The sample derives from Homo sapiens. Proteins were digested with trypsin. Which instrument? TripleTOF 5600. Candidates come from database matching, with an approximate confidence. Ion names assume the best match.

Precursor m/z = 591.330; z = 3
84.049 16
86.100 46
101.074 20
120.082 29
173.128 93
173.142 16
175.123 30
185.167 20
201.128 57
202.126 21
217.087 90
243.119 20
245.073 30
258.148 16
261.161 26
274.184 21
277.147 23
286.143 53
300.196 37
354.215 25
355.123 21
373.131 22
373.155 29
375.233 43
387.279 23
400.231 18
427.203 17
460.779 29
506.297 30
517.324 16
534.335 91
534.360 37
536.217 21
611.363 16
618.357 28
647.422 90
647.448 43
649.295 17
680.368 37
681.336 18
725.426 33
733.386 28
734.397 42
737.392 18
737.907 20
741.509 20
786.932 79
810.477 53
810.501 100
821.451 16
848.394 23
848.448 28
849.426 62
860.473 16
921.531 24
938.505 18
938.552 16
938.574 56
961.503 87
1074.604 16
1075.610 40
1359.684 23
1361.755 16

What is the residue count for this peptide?
16 residues in total.

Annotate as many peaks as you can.
274.184 y2+ +VR
375.233 y3+ +T
618.357 y5+ +KD
733.386 y6+ +D
848.394 y7+ +D
961.503 y8+ +I
680.368 y12++
300.196 b3+ +TVV
173.128 a2+

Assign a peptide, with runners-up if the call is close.
#1 TVVLGDLLIDDKDTVR	secure

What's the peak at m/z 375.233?
The identity of the m/z 375.233 peak is y3+: the last 3 residues (TVR), charge 1+.

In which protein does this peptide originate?
5'(3')-deoxyribonucleotidase, cytosolic type (NT5C, Q8TCD5), residues 135 to 150.

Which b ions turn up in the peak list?
b3.